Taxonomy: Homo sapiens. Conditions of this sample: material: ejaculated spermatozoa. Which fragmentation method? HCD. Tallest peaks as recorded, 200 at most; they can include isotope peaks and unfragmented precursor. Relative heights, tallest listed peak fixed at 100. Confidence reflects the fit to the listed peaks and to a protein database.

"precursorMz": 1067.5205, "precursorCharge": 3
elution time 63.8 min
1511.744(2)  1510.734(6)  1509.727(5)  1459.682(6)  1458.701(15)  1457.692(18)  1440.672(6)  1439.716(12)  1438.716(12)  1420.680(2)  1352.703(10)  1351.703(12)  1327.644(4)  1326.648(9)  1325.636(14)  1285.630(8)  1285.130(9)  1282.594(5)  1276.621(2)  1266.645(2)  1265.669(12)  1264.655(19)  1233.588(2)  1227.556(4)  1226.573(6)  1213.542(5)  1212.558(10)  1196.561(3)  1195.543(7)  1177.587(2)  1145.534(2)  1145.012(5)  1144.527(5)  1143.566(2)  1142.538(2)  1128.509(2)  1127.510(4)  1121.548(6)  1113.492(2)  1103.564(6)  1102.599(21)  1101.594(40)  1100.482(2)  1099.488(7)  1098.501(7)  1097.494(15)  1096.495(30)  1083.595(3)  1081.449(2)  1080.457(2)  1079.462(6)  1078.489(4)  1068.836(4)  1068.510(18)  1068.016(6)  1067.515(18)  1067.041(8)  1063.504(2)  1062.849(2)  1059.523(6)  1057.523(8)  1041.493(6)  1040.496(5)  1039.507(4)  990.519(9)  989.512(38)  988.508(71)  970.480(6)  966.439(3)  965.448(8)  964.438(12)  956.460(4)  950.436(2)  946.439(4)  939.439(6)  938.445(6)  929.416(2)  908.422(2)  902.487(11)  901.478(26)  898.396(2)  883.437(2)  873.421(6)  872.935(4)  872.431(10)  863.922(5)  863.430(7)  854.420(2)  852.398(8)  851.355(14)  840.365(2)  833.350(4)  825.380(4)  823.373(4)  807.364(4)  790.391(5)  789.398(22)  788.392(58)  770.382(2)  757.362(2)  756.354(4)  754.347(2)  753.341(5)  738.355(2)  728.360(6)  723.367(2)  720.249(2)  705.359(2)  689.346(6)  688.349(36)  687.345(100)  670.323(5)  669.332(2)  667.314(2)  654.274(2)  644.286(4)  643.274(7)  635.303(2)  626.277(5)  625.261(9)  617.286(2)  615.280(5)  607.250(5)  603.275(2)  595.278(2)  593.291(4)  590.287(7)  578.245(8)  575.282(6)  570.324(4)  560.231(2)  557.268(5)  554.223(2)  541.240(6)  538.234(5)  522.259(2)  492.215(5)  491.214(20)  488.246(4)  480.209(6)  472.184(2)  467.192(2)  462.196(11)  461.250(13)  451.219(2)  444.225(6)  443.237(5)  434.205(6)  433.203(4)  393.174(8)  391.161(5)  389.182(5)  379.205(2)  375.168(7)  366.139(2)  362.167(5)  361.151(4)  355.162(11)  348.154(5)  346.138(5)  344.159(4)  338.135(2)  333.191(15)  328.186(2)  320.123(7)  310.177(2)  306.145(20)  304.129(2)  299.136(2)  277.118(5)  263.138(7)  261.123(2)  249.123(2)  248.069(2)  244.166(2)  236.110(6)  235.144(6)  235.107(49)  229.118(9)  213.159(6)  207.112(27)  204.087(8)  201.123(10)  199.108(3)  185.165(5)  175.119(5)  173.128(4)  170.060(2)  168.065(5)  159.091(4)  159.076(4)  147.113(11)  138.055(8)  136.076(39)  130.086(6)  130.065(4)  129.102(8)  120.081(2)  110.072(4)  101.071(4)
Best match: VETTTPSKQSNNK[+42.0106]YAASSYLSLTPEQWK
How sure: very weak, 35%
Not ruled out: [+42.0106]-VETTTPSKQSNNKYAASSYLSLTPEQWK (very weak, 30%); VETTTPSK[+42.0106]QSNNKYAASSYLSLTPEQWK (very weak, 25%)
Neutral mass: 3199.540 Da
Assigned peaks under the best match:
- y5, 687.345
- y8, 988.508
- y6, 788.392
- internal YA, 235.107
- y9, 1101.594
- immonium Y, 136.076
- y8 13C, 989.512
- y5 13C, 688.349
- internal YA-CO, 207.112
- y7, 901.478
- y6 13C, 789.398
- y9 13C, 1102.599
- internal YAA, 306.145
- y10, 1264.655
- y2, 333.191
- y3, 461.250
- y10 13C, 1265.669
- y12, 1438.716
- y12 13C, 1439.716
- y7 13C, 902.487
- internal PEQ, 355.162
- y1, 147.113
- a2, 201.123
- y15²⁺, 872.431
- y8 13C2, 990.519
- b2, 229.118
- internal YAAS, 393.174
- y1-H2O, 129.102
- y15-H2O²⁺, 863.430
- internal SSY-H2O, 320.123
- y4, 590.287
- b10, 1059.523
- b19-H2O²⁺, 1041.493
- internal YA 13C, 236.110
- b16-NH3²⁺, 873.421
- internal PEQW, 541.240
- y3-NH3, 444.225
- y1-NH3, 130.086
- y5-NH3, 670.323
- y3-H2O, 443.237
- y15²⁺ 13C, 872.935
- internal AS, 159.076
- immonium W, 159.091
- immonium Q, 101.071
- internal TP, 199.108
- internal SSY, 338.135
- b12-H2O²⁺, 635.303
- y5-H2O, 669.332
- internal SSYL, 451.219
- y6-H2O, 770.382